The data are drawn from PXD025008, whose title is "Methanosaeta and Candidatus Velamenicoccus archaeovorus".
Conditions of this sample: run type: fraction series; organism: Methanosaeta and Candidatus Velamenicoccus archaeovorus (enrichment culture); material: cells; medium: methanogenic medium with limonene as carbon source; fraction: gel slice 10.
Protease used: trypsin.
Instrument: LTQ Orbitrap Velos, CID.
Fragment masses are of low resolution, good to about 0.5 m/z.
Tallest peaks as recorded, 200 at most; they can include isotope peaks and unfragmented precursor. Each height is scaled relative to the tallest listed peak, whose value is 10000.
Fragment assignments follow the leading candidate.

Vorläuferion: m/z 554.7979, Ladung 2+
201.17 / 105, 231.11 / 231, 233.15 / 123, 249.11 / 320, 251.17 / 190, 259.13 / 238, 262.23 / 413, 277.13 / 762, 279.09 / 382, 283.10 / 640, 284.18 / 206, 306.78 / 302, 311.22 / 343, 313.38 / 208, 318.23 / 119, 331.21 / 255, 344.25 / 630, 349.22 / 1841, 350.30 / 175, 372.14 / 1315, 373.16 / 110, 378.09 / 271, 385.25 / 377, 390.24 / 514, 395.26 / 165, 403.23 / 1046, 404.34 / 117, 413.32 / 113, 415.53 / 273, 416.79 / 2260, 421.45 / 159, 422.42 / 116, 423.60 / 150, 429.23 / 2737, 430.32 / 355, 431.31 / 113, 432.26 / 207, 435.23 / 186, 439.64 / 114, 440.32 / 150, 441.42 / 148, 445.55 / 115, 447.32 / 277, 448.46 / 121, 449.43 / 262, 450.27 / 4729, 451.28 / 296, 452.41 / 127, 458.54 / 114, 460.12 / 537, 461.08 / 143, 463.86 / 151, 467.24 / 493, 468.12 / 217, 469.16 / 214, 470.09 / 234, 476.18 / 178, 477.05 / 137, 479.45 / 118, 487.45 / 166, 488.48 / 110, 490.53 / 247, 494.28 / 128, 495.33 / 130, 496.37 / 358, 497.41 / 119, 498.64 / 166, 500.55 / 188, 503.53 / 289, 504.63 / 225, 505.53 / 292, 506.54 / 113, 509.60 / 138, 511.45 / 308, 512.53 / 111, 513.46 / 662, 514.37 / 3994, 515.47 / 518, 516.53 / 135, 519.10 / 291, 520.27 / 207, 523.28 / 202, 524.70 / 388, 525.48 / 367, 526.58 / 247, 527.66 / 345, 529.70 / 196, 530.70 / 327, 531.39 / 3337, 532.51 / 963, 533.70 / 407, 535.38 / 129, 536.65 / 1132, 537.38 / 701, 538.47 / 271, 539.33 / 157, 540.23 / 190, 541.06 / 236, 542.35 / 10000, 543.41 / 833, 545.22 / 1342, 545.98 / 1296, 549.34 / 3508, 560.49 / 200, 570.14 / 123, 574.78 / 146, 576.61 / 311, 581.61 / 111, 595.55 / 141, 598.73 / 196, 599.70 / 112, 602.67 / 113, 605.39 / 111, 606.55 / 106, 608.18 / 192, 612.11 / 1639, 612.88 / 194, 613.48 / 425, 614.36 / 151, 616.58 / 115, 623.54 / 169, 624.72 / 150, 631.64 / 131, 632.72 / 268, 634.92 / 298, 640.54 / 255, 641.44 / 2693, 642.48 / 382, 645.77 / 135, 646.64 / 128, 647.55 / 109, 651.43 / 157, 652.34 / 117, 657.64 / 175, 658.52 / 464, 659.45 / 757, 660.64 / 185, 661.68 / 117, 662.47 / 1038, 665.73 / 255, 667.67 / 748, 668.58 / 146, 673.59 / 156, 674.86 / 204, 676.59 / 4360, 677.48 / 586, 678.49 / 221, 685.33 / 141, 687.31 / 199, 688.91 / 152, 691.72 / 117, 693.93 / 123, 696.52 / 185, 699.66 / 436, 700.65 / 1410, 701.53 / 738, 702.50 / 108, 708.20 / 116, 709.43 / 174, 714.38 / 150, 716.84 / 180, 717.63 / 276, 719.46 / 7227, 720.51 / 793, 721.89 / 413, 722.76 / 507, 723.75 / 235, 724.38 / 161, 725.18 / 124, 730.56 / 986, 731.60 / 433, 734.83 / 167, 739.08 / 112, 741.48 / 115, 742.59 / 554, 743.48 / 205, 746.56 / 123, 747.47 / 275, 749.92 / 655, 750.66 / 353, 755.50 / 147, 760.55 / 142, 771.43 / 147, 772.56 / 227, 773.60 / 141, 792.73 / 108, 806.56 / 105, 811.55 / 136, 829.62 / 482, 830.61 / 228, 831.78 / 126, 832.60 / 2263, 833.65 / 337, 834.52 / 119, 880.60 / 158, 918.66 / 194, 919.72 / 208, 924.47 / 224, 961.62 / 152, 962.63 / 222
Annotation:
y2 262.23
y3 349.22
y4 450.27
y5 549.34
y6 662.47
y7 719.46
y8 832.60
y8^2 416.79
b2 277.13
b3 390.24
b4 447.32
b6 659.45
y3-H2O 331.21
y4-H2O 432.26
b2-H2O 259.13
b3-H2O 372.14
b4-H2O 429.23
b5-H2O 542.35
b6-H2O 641.44
y3 iso1 350.30
b3-H2O iso1 373.16
b4-H2O iso1 430.32
y4 iso1 451.28
b5-H2O iso1 543.41
b6-H2O iso1 642.48
b6 iso1 660.64
y7 iso1 720.51
y8 iso1 833.65
Top candidate: EFIGIVTSDK
Reliability: 0.99
PTMs: none | Error: +0.1 ppm | Share of listed intensity explained: 44% | Order not fixed by the main ion series: E1-F2, D9-K10